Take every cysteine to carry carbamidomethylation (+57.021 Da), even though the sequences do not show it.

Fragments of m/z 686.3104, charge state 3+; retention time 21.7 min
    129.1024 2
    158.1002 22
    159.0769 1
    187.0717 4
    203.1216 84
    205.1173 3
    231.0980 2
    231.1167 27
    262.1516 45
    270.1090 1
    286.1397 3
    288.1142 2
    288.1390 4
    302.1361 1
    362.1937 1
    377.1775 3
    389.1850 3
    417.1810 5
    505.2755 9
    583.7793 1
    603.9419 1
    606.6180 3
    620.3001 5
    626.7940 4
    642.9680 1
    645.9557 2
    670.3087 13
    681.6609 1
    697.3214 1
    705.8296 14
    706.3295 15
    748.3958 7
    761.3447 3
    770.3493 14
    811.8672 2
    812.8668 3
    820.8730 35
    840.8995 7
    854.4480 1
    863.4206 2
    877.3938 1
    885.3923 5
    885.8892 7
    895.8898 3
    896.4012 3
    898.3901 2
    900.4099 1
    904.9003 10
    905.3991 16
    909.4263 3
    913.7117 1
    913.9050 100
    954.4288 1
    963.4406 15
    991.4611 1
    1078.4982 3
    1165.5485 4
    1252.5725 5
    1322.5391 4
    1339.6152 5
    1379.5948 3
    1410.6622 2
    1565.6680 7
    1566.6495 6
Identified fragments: y2 +SR 262.1516; y3 +D 377.1775; y4 +K 505.2755; y5 +D 620.3001; y6 +K 748.3958; y7 +D 863.4206; y10 +SSQ 1165.5485; y11 +S 1252.5725; y11++ 626.7940; y12 +S 1339.6152; y12++ 670.3087; y13 +A 1410.6622; y13++ 705.8296; y14++ +E 770.3493; y15++ +T 820.8730; y16++ +E 885.3923; y17++ +G 913.9050; y18++ +V 963.4406; b2 +MV 231.1167; b3 +G 288.1390; b4 +E 417.1810; b17++ 898.3901; y5-NH3++ 302.1361; y13-NH3++ 697.3214; y14-H2O++ 761.3447; y15-H2O++ 811.8672; y17-H2O++ 904.9003; y17-NH3++ 905.3991; y18-H2O++ 954.4288; a2 203.1216; a4 389.1850; int AS 159.0769; int GE 187.0717; int ET 231.0980; int VGE 286.1397; y13++ iso1 706.3295; y16++ iso1 885.8892
Peptide: MVGETEASSSSQDKDKDSR (99%)
Mods: none
Molecular formula: C79H133N25O37S
Matched intensity: 84%
From protein: Serine/threonine-protein phosphatase 4 regulatory subunit 2 (PPP4R2, Q9NY27)
Position in protein: 272-290
Residues the ladder does not order: S10-Q12, S18-R19

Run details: Biological source: Homo sapiens. Acquired with HCD fragmentation.